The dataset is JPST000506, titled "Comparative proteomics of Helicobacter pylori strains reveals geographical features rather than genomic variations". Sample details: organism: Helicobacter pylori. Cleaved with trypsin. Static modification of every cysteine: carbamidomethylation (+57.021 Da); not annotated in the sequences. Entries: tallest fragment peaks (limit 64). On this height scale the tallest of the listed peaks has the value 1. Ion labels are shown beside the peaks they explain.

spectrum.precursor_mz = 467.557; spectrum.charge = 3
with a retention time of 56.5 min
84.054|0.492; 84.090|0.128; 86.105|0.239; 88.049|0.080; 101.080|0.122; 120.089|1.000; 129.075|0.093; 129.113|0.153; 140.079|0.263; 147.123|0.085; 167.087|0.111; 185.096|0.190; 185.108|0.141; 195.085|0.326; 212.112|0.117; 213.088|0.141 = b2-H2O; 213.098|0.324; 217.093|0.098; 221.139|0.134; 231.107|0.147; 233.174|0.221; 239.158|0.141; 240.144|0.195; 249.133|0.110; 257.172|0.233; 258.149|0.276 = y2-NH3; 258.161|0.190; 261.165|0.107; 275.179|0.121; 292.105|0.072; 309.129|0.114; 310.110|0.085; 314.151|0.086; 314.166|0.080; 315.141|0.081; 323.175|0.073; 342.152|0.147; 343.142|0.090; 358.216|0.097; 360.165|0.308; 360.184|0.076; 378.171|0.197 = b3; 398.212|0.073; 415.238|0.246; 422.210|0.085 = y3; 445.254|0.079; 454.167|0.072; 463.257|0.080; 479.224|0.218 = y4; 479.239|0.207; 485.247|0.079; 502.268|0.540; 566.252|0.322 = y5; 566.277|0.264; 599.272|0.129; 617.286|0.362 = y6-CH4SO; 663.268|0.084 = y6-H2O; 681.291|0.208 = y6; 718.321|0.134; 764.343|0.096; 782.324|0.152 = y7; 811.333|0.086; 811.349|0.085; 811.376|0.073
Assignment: ETFLQTDSGM[Oxidation]QK, 0.99
Chemical formula: C58H93N15O23S | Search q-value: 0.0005 | Measured neutral mass: 1399.649 Da | Order taken from the database: E1-F3, L4-Q5, M10-K12